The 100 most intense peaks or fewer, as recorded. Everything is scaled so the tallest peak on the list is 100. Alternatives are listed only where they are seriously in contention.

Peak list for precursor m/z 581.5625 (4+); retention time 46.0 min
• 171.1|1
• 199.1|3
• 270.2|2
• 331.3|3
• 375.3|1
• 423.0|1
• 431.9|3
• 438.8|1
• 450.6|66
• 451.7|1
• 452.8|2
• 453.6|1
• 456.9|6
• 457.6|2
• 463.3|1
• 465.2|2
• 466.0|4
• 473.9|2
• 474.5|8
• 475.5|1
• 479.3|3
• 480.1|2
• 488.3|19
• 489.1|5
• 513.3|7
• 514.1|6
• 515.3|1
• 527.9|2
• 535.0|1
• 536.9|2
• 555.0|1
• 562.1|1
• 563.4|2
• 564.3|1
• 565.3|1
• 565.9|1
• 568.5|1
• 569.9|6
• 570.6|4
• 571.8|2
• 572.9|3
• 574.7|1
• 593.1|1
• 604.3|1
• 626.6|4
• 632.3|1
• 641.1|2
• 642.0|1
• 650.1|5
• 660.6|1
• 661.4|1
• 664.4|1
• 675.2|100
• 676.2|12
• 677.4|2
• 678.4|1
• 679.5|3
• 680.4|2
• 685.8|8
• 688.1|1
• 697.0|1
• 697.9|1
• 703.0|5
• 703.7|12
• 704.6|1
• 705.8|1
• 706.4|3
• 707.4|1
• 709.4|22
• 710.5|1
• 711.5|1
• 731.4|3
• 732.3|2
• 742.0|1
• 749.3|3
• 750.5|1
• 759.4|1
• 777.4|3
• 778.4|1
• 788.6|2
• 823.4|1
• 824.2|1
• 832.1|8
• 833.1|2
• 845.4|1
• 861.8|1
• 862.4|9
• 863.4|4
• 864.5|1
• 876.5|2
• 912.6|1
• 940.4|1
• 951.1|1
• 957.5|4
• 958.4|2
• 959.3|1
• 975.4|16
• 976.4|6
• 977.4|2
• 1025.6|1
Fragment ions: {"749.3": "y6", "456.9": "y7^2+ +Y", "513.3": "y8^2+ +L", "569.9": "y9^2+ +L", "626.6": "y10^2+ +L", "675.2": "y11^2+ +P", "450.6": "y11^3+", "832.1": "y14^2+ +SNI", "709.4": "y18^3+", "199.1": "b2 +VV", "862.4": "b8", "975.4": "b9 +I", "706.4": "b13^2+", "957.5": "b9-18", "527.9": "b10-18^2+", "488.3": "b9^2+ or y12^3+", "750.5": "y6 M+1", "863.4": "b8 M+1", "976.4": "b9 M+1"}
Peptide call: VVAPFM(ox)SNIPLLLYPQDHPR
Certainty: 0.99
Chemical formula: C108H167N27O28S; Precursor mass error: +0.6 ppm; Bonds covered: 9 of 19; From protein: Prosaposin (Psap, Q61207); Measured neutral mass: 2322.221 Da

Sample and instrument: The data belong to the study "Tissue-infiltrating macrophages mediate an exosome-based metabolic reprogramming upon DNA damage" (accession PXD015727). Taxon: Mus musculus. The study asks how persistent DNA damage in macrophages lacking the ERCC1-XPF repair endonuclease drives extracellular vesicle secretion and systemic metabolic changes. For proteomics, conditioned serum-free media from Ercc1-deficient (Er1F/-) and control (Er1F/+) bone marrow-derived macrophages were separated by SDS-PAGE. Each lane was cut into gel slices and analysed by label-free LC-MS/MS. The digestion used trypsin. The instrument used was LTQ Orbitrap. Low-resolution MS/MS; allow 0.5 m/z on fragment masses.